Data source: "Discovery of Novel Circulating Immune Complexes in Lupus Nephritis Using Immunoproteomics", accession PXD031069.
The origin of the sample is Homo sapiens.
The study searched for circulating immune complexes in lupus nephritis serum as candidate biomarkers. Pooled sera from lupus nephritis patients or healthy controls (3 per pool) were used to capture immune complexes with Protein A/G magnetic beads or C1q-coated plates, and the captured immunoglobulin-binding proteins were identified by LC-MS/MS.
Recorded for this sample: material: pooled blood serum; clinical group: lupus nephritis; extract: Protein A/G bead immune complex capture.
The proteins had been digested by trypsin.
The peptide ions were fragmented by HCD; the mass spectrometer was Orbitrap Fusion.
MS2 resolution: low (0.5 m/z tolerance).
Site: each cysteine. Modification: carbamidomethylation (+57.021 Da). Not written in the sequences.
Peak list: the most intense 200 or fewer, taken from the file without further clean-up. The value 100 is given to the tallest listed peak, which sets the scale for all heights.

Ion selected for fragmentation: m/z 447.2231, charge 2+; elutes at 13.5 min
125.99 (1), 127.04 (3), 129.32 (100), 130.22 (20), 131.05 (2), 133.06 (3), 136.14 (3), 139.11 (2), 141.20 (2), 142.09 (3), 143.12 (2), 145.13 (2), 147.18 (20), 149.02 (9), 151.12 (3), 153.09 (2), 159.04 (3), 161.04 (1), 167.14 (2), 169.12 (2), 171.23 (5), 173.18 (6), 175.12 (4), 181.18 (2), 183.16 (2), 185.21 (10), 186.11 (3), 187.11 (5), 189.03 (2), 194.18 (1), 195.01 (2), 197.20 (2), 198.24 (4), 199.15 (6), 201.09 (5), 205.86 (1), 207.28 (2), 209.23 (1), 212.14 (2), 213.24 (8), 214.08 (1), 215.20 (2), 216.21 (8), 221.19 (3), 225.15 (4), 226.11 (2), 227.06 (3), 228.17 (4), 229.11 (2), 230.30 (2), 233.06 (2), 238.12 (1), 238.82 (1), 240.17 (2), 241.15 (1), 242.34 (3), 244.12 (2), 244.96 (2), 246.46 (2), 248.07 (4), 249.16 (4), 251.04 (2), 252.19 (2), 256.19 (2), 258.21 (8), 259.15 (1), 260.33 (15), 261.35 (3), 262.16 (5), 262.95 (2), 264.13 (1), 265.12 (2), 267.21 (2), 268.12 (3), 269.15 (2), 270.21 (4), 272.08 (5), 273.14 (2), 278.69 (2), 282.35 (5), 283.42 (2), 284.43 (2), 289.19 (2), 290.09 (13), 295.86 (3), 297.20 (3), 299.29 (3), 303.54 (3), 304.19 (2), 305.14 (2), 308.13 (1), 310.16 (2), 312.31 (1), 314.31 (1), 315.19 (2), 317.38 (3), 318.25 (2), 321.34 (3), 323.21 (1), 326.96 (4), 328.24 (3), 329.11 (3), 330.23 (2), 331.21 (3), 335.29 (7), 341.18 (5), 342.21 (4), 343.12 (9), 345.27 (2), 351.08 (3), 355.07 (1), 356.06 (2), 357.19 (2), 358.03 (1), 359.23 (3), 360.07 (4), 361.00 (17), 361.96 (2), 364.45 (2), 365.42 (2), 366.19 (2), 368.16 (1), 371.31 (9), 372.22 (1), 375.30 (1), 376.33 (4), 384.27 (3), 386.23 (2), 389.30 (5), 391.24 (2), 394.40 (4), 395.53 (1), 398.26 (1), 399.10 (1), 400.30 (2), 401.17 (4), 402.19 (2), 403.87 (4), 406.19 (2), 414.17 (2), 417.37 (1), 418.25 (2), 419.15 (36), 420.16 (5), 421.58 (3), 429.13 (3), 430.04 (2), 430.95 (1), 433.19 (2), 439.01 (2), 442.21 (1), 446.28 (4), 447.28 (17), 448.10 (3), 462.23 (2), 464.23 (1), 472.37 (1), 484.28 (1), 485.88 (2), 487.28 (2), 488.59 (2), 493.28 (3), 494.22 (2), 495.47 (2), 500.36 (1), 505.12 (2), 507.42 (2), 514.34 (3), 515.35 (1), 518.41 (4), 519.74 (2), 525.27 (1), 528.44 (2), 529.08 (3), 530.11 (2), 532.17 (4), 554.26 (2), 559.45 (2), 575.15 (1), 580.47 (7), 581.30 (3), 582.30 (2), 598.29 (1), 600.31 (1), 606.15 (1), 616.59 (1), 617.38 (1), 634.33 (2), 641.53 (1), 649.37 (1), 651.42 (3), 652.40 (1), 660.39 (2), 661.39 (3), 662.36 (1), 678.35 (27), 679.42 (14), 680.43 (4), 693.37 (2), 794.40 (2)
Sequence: SKCEEIK
Chance of being right: 0.98
Molecular formula: C36H64N10O14S
Monoisotopic mass: 892.4324 Da
Neutral mass: 892.432 Da
Order taken from the database: S1-K2, C3-E4
Fragment ions:
mz,ion
147.18,y1 +K
260.33,y2 +I
389.30,y3 +E
678.35,y5 +CE
216.21,b2 +SK
634.33,b5 +CEE
129.32,y1-H2O
371.31,y3-H2O
660.39,y5-H2O
199.15,b2-NH3
359.23,b3-NH3
372.22,y3-H2O 13C
679.42,y5 13C